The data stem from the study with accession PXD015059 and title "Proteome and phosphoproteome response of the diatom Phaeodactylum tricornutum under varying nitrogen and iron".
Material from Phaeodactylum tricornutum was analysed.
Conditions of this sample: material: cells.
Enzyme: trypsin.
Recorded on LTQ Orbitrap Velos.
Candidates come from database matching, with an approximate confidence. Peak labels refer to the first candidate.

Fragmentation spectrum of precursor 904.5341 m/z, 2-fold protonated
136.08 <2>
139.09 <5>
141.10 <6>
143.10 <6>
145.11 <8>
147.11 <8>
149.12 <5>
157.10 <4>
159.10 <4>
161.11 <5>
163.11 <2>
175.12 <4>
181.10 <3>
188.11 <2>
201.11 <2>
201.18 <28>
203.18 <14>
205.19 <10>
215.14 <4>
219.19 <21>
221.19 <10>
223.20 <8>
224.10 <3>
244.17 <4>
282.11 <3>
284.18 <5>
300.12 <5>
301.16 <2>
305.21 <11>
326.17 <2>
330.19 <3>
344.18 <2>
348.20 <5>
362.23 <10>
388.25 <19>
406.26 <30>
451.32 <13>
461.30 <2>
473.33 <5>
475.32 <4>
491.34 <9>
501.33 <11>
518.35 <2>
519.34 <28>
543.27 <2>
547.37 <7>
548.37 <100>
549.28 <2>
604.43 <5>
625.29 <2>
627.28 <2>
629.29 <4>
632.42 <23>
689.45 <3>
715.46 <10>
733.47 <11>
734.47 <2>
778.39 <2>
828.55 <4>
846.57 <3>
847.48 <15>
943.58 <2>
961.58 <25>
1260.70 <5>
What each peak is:
mz,ion
451.32,y1+
548.37,y2+
847.48,y5+
406.26,b1+
519.34,b2+
632.42,b3+
733.47,b4+
846.57,b5+
961.58,b6+
1260.70,b9+
501.33,b2-H2O+
715.46,b4-H2O+
828.55,b5-H2O+
943.58,b6-H2O+
491.34,a2+
604.43,a3+
215.14,int. LT
282.11,int. DPS-H2O
300.12,int. DPS
326.17,int. LDP
305.21,cleaved tag
Leading candidate: [+304.2054]-TLLTLDPSDPK[+304.2054]
Confidence in the match: firm
Modified residues: an iTRAQ 8-plex tag on the N-terminus and an iTRAQ 8-plex tag on K11; Theoretical neutral mass: 1807.0552 Da; From protein: Small ribosomal subunit protein uS4 N-terminal domain-containing protein (PTTT1_LOCUS29513, A0A8J9X856); Protein positions: 50-60; Measured neutral mass: 1807.054 Da; Order not fixed by the main ion series: P7-D9